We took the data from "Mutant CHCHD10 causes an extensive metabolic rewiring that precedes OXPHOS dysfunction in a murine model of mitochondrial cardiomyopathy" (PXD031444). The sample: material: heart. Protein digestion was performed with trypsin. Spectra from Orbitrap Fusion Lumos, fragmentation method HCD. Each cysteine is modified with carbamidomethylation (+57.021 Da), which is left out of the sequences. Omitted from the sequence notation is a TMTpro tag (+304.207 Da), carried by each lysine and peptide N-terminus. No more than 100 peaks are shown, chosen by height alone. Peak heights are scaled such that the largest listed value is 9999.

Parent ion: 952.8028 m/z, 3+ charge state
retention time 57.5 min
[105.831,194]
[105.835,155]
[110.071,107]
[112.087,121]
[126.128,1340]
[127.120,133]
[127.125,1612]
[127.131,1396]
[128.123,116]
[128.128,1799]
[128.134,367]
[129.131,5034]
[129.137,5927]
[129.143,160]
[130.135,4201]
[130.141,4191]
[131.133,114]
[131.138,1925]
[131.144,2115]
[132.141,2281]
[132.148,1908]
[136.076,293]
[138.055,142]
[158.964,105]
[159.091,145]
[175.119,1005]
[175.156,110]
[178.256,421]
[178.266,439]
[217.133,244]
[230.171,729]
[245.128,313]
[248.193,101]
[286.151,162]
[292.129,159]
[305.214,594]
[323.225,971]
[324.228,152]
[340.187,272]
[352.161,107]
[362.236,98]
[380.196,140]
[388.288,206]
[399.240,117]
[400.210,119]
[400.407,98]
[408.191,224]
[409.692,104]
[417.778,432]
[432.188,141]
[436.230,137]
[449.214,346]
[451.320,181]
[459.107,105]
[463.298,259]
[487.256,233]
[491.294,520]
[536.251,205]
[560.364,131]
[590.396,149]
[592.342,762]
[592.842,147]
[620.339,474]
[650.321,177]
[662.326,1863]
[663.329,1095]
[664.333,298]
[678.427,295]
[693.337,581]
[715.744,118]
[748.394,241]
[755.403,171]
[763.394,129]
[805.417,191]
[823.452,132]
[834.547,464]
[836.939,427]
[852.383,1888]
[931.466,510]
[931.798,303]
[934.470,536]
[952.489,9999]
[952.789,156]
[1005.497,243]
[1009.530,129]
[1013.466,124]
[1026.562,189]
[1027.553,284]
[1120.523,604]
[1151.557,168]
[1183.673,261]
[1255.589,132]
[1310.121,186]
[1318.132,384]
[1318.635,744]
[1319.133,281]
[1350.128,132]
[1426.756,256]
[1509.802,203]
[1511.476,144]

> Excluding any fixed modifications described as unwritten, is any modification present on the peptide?
Yes, record deamidation on Q5 and oxidation on M9.

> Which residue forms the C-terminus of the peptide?
R = arginine.

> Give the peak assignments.
112.087 = imm. R-NH3 | 126.128 = reporter | 127.120 = reporter | 127.125 = reporter | 127.131 = reporter | 128.123 = reporter | 128.128 = reporter | 128.134 = reporter | 129.131 = reporter | 129.137 = reporter | 129.143 = reporter | 130.135 = reporter | 130.141 = reporter | 131.133 = reporter | 131.138 = reporter | 131.144 = reporter | 132.141 = reporter | 132.148 = reporter | 136.076 = imm. Y | 159.091 = imm. W | 175.119 = y1 | 305.214 = intact tag | 417.778 = y4^2+ | 463.298 = a1 | 491.294 = b1 | 590.396 = y2-NH3 | 592.342 = y7^2+ | 592.842 = y7^2+ isotope | 620.339 = b2 | 748.394 = b3 | 805.417 = b4 | 834.547 = y4 | 931.466 = prec-CH4SO^3+ | 931.798 = prec-CH4SO^3+ isotope | 1005.497 = b6 | 1120.523 = b7 | 1183.673 = y7 | 1426.756 = y10 | 1509.802 = y11-CH4SO

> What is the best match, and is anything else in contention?
WEQGQ(+0.98)ADYM(+15.99)GADSFDNIKR
Assignment confidence: 0.99

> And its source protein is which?
Glycogenin-1 (Gyg1, Q9R062), residues 308 to 326.